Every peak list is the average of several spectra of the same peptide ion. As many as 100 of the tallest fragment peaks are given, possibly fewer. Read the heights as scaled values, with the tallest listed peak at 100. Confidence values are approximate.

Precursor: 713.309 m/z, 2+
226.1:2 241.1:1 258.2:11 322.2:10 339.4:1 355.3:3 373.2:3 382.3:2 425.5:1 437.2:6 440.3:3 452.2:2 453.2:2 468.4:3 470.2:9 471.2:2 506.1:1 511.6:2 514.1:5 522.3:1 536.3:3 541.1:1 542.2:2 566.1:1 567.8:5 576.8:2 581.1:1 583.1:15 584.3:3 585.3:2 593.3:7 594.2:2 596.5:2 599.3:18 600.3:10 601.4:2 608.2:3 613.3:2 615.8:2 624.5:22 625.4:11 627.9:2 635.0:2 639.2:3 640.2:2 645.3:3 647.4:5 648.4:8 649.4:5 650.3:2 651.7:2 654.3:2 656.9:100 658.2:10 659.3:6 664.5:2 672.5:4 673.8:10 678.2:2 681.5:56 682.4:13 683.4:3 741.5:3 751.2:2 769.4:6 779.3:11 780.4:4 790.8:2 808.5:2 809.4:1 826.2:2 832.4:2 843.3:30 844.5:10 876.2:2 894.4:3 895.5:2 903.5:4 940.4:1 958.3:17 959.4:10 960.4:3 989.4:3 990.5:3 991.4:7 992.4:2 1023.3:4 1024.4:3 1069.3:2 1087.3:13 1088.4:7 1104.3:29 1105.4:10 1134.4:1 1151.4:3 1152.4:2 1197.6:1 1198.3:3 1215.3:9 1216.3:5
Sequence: LPQEDWGYDM[Oxidation]R, probability 0.99
Modified residues: oxidation on M10
Formula: C62H88N16O21S
Share of listed intensity explained: 45%
Bonds covered: 7 of 10
Protein: Uncharacterized oxidoreductase YdgJ (ydgJ, P77376)
Position in protein: 265-275
Organism: Escherichia coli
Order not fixed by the main ion series: L1-P2, G7-Y8, M10-R11
Marked peaks: 656.9 (y10++ or y5), 843.3 (y6), 1104.3 (b9), 599.3 (y9-H2O++), 958.3 (y7), 583.1 (b5 or y4-NH3), 1087.3 (y8), 959.4 (y7 isotope), 322.2 (y2 or b3-NH3), 1105.4 (b9 isotope), 1215.3 (y9), 1088.4 (y8 isotope), 769.4 (b6), 437.2 (y3), 1216.3 (y9 isotope), 1198.3 (y9-NH3), 639.2 (y5-H2O), 989.4 (b8), 1069.3 (y8-H2O)

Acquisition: The sample was taken from Escherichia coli. Frag. method: CID. Fragment m/z values are accurate only to about 0.5.